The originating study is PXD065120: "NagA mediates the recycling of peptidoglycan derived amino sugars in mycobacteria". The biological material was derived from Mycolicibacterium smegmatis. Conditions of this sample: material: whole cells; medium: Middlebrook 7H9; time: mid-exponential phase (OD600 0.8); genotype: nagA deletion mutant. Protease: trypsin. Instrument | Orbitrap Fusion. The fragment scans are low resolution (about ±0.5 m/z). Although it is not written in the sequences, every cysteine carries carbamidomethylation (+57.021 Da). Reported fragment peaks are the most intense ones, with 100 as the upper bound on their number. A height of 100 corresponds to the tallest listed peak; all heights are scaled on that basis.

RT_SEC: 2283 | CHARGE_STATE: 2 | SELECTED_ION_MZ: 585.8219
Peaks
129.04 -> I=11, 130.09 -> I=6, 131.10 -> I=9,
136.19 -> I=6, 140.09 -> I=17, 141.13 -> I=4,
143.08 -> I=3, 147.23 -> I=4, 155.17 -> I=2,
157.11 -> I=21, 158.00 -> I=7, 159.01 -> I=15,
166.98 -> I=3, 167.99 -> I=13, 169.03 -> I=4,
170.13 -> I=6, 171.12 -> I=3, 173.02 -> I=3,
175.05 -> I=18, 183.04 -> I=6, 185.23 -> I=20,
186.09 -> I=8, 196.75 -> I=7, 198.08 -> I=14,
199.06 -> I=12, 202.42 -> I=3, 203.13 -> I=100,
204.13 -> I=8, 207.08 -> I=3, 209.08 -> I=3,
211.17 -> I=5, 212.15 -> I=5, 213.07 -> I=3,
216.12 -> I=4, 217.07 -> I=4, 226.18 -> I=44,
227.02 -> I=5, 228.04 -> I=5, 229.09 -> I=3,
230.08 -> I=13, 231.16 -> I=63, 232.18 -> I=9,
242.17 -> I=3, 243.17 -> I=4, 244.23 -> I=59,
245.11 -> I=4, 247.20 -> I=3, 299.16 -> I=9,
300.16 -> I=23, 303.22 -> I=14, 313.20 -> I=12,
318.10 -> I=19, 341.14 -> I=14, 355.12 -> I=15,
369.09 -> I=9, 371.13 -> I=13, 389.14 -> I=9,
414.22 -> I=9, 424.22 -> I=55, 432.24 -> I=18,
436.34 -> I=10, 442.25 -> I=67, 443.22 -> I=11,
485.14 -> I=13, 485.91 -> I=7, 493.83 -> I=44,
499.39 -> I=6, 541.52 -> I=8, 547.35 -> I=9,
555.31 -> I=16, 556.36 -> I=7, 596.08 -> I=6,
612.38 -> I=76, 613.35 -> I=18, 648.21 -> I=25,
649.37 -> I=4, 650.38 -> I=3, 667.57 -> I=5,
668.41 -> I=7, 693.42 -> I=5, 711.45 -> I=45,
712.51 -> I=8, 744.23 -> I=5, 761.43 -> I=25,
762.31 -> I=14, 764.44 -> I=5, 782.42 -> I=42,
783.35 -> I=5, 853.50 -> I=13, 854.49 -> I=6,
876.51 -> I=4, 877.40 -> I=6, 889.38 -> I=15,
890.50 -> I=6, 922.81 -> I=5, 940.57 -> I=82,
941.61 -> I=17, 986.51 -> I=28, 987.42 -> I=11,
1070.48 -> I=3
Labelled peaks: y1 at 147.23 | y2 at 244.23 | y4 at 442.25 | y5 at 555.31 | y6 at 612.38 | y7 at 711.45 | y8 at 782.42 | y9 at 853.50 | y10 at 940.57 | b2 at 231.16 | b3 at 318.10 | b4 at 389.14 | y1-H2O at 129.04 | y2-H2O at 226.18 | y4-H2O at 424.22 | y7-H2O at 693.42 | y8-H2O at 764.44 | b3-H2O at 300.16 | b4-H2O at 371.13 | a2 at 203.13 | a5 at 432.24 | y4 isotope at 443.22 | y5 isotope at 556.36 | y6 isotope at 613.35 | y7 isotope at 712.51 | y8 isotope at 783.35 | y9 isotope at 854.49 | y10 isotope at 941.61
Peptide: TESAAVGLPTPK 99%
Modified residues: none; Calculated mass: 1169.6292 Da; Precursor mass error: +0.0 ppm; Explained intensity: 57%; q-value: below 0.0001; Source protein: Diaminopimelate decarboxylase (lysA, Q9X5M1); Protein positions: 310-321